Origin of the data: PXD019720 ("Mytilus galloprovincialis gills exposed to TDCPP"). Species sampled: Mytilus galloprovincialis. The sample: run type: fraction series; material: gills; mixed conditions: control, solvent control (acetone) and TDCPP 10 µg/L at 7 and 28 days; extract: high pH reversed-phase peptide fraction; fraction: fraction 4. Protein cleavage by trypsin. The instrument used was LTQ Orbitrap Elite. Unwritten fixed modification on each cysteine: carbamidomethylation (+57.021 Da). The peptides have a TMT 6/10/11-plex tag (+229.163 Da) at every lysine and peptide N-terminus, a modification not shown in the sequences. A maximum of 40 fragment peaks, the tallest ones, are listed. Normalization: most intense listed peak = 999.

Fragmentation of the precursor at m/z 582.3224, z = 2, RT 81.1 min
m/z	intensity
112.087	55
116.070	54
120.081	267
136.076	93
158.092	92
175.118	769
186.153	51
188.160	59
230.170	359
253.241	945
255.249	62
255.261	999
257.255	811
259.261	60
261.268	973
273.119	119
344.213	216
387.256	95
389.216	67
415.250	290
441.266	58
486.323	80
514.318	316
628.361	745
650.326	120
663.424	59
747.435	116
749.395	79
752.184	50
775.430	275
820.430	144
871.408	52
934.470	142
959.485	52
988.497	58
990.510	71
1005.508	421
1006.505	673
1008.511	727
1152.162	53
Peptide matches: {"NAVNFVDR": "99%"}
Chemical formula: C48[13C]4H83N14[15N]O15 | Calculated monoisotopic mass: 1162.6298 Da | Mass error: +0.4 ppm | Bond coverage: 6 of 7 | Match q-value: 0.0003 | Protein's organism: Mytilus galloprovincialis | Measured neutral mass: 1162.630 Da | Order taken from the database: V6-D7
Fragment assignments:
112.087	55	imm. R-NH3
116.070	54	n/a
120.081	267	imm. F
136.076	93	n/a
158.092	92	y1-NH3
175.118	769	y1
186.153	51	n/a
188.160	59	n/a
230.170	359	intact tag
253.241	945	n/a
255.249	62	n/a
255.261	999	n/a
257.255	811	n/a
259.261	60	n/a
261.268	973	n/a
273.119	119	y2-NH3
344.213	216	b1
387.256	95	a2
389.216	67	y3
415.250	290	b2
441.266	58	n/a
486.323	80	a3
514.318	316	b3
628.361	745	b4
650.326	120	y5
663.424	59	n/a
747.435	116	a5
749.395	79	y6
752.184	50	n/a
775.430	275	b5
820.430	144	y7
871.408	52	n/a
934.470	142	n/a
959.485	52	n/a
988.497	58	n/a
990.510	71	n/a
1005.508	421	n/a
1006.505	673	n/a
1008.511	727	n/a
1152.162	53	n/a